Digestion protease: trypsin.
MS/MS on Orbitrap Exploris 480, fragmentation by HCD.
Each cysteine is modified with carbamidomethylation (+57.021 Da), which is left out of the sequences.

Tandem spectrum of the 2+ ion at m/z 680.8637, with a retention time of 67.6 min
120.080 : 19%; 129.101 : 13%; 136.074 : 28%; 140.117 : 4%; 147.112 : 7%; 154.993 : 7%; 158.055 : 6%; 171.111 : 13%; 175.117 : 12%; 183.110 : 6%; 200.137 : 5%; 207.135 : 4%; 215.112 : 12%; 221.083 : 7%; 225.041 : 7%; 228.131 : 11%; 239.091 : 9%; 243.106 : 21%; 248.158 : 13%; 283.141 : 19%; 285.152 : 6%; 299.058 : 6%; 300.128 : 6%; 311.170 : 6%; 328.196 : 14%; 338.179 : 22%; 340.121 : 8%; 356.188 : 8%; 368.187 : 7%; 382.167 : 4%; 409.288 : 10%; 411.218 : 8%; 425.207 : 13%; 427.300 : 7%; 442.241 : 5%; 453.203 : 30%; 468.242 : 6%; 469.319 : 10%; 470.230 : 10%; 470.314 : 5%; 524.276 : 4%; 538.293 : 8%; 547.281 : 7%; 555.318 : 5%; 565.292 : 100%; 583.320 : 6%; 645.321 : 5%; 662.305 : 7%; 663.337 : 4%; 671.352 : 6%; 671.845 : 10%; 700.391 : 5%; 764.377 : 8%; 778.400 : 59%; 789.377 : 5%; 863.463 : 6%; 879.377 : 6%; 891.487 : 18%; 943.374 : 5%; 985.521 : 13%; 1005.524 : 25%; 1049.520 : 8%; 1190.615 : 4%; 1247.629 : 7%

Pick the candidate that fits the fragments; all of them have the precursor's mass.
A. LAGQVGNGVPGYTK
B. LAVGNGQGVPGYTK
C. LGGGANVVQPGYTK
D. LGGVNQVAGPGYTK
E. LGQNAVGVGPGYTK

Answer C: LGGGANVVQPGYTK. b and y ions matched in the spectrum: 6 for A, 6 for B, 14 for C, 9 for D and 10 for E.

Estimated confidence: 0.99
Marked peaks: y1-H2O = 129.101, imm Y = 136.074, y1 = 147.112, b2 = 171.111, a3 = 200.137, b3 = 228.131, int(GAN) = 243.106, y2 = 248.158, b4 = 285.152, int(GGAN) = 300.128, a5 = 328.196, b5-H2O = 338.179, b5 = 356.188, y3 = 411.218, b6-NH3 = 453.203, y4 = 468.242, b6 = 470.230, y5-H2O = 547.281, y5 = 565.292, precursor-H2O^2+ = 671.845, b9-H2O = 778.400, y8 = 891.487, y9 = 1005.524, y12 = 1190.615, y13 = 1247.629